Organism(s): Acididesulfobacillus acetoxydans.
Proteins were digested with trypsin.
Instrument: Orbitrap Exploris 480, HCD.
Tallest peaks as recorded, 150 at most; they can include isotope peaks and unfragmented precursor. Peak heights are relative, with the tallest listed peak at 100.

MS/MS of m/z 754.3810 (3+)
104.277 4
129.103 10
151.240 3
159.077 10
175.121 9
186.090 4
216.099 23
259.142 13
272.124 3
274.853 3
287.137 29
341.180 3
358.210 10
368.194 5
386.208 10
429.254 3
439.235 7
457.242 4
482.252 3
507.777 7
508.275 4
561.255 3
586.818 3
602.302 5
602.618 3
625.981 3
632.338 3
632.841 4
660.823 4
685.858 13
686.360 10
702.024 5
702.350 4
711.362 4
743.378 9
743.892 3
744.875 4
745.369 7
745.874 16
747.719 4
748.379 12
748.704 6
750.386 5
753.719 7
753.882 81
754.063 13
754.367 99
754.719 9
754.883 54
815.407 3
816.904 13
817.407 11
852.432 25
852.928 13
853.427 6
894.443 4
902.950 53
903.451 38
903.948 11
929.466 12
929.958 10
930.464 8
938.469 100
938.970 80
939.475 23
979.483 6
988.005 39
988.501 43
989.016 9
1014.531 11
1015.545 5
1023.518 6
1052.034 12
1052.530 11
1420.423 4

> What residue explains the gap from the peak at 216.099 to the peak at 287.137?
The interval measures 71.038 and matches alanine (A), residue mass 71.037.

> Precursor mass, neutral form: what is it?
Taking the proton mass 1.00728 off the m/z and then multiplying by 3 gives 2260.121 Da.

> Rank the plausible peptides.
TGGAVATAFDQIDKAPEERER (99%)

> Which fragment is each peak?
938.469 y16++, 938.970 y16++ 13C, 902.950 y15++, 988.501 y17++ 13C, 988.005 y17++, 903.451 y15++ 13C, 287.137 b4, 852.432 y14++, 939.475 y16++ 13C2, 216.099 b3, 816.904 y13++, 685.858 y11++, 259.142 a4, 852.928 y14++ 13C, 1052.034 y19++, 929.466 y16-H2O++, 748.379 precursor-H2O+++, 817.407 y13++ 13C, 1052.530 y19++ 13C, 1014.531 y8, 903.948 y15++ 13C2, 686.360 y11++ 13C, 386.208 b5, 358.210 a5, 159.077 b2, 743.378 y12++, 175.121 y1, 507.777 y8++, 439.235 b6-H2O, 853.427 y14++ 13C2, 748.704 precursor-NH3+++, 979.483 b19++, 1023.518 y18++, 368.194 b5-H2O, 508.275 y8++ 13C, 894.443 y15-NH3++, 457.242 b6, 186.090 int(GGA), 815.407 y6

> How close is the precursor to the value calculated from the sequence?
With a calculated m/z of 754.3767, the error comes to +5.6 ppm.

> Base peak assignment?
It is y16++ at m/z 938.469: the last 16 residues (ATAFDQIDKAPEERER), charge 2+.